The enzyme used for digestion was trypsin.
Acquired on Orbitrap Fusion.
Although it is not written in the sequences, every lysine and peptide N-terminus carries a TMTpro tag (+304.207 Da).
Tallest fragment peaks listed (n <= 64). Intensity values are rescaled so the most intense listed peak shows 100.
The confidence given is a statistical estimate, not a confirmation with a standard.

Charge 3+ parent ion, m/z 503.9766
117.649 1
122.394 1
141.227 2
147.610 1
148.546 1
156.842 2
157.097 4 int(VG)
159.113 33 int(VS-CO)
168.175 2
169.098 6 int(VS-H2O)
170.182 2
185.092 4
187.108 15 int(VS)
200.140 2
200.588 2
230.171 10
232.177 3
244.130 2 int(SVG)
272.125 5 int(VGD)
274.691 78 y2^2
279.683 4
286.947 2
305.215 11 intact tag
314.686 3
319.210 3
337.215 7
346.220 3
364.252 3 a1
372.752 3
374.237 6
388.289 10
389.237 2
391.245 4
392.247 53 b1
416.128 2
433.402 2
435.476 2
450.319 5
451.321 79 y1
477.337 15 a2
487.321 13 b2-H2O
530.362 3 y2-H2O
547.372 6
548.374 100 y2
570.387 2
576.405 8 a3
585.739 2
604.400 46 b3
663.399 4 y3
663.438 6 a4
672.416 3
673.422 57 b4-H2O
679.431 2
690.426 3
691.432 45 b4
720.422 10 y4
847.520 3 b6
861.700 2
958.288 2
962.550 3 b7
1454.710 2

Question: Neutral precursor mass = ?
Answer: The m/z less the proton mass (1.00728), all multiplied by 3, is 1508.908 Da.

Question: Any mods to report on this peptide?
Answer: No, none.

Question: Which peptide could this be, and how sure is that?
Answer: SIVSVGDPK, confident

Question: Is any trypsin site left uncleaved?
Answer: Missed cleavages: none.

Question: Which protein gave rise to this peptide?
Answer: Serine/threonine-protein kinase PAK 1 (Pak1, O88643), residues 259 to 267; it is shared, with other genes numbering 1.

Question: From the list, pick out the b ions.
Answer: b1, b3, b4, b6 and b7.

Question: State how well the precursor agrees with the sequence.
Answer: Error in ppm: +1.3 (calculated m/z 503.9759).